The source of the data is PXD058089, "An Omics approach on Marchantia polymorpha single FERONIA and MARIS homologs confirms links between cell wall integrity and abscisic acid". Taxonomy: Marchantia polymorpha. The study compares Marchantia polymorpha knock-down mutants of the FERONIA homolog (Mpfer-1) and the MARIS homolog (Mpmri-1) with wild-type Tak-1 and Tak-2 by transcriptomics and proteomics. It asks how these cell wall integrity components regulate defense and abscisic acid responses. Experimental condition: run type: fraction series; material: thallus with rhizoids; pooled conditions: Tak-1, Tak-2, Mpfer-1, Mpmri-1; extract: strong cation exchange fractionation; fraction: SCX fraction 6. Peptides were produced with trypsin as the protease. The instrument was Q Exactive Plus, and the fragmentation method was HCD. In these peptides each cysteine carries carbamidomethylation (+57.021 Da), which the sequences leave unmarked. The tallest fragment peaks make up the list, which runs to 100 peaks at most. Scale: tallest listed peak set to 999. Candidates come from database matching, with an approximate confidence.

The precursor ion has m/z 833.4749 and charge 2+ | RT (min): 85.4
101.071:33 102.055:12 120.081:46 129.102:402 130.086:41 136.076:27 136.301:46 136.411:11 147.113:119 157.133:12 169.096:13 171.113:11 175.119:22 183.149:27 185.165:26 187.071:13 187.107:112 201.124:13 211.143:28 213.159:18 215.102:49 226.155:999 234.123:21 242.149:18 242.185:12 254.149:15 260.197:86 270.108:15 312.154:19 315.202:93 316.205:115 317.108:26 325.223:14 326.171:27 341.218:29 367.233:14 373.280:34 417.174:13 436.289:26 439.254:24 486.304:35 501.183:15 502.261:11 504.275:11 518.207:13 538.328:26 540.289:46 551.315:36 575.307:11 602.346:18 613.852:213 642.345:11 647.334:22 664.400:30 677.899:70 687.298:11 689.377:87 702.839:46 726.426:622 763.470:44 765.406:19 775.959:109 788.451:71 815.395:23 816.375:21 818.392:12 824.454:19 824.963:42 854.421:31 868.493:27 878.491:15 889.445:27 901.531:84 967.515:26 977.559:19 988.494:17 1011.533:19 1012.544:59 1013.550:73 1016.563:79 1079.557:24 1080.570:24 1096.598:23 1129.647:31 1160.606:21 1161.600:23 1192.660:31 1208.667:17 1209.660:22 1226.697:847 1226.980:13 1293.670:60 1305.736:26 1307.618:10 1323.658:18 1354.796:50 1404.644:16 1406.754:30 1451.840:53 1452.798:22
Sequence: DVPKPLDIVSNDIIK - near certain, 99%
Modifications: none | Chemical formula: C75H128N18O24 | Explained intensity: 77% | Bonds covered: 13 of 14 | Residues the ladder does not order: N11-D12
Fragment assignments: 129.102 -> y1-H2O, 130.086 -> y1-NH3, 147.113 -> y1, 183.149 -> int PL-CO, 185.165 -> int IV-CO, 187.107 -> a2, 211.143 -> int PL, 213.159 -> int IV, 215.102 -> b2, 226.155 -> int PK, 242.185 -> y2-H2O, 260.197 -> y2, 312.154 -> b3, 317.108 -> int SND, 325.223 -> int VPK, 326.171 -> int PLD, 373.280 -> y3, 436.289 -> int PKPL, 439.254 -> int PLDI, 551.315 -> int PKPLD, 602.346 -> y5, 613.852 -> y11++, 647.334 -> b12++, 664.400 -> int PKPLDI, 677.899 -> y12++, 689.377 -> y6, 726.426 -> y13++, 765.406 -> b7, 775.959 -> y14++, 788.451 -> y7, 824.454 -> precursor-H2O++, 824.963 -> precursor-NH3++, 878.491 -> b8, 901.531 -> y8, 977.559 -> b9, 1016.563 -> y9, 1129.647 -> y10, 1161.600 -> b11-NH3, 1208.667 -> y11-H2O, 1209.660 -> y11-NH3, 1226.697 -> y11, 1293.670 -> b12, 1354.796 -> y12, 1406.754 -> b13, 1451.840 -> y13